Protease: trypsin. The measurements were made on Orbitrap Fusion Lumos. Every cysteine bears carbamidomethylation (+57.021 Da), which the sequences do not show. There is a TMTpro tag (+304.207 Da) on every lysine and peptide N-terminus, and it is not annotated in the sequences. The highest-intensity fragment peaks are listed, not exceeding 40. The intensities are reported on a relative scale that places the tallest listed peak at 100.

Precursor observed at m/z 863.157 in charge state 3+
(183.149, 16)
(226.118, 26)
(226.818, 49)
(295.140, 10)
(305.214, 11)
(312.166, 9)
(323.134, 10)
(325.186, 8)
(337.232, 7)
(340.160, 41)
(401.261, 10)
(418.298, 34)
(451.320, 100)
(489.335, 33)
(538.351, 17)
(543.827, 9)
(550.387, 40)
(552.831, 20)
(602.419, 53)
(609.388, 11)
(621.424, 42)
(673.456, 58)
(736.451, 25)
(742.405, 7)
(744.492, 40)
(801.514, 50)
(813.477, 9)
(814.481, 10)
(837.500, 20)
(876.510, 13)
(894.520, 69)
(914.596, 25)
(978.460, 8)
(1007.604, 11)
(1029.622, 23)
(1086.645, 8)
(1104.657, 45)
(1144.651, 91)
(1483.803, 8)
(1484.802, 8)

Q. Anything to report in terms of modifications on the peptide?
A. Negative.

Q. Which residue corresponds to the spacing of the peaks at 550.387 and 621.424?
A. Taking the difference yields 71.037, in agreement with alanine (A), residue mass 71.037.

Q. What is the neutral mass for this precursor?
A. That works out to 2586.449 Da: (m/z − 1.00728) × 3.

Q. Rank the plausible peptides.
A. IAIAAGIDDPQNPIGTDAVK
Reliability: 0.99

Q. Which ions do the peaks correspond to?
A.
* 451.320 = y1
* 1144.651 = b9
* 894.520 = y6
* 673.456 = b4
* 602.419 = b3
* 801.514 = b6
* 1104.657 = y8
* 621.424 = y3
* 340.160 = int PQN
* 744.492 = b5
* 550.387 = y2
* 418.298 = b1
* 489.335 = b2
* 226.118 = int PQ
* 914.596 = b7
* 736.451 = y4
* 1029.622 = b8
* 552.831 = y8^2
* 837.500 = y5
* 876.510 = y6-18
* 305.214 = cleaved tag
* 1007.604 = y7
* 543.827 = y8-18^2
* 1086.645 = y8-18
* 1484.802 = b12+i
* 1483.803 = b12
* 325.186 = int NPI

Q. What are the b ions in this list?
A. b1, b2, b3, b4, b5, b6, b7, b8, b9 and b12.

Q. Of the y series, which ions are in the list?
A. y1, y2, y3, y4, y5, y6, y7 and y8.

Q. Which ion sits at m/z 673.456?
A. The peak at m/z 673.456 is assigned to b4, which represents the first 4 residues (IAIA), charge 1+.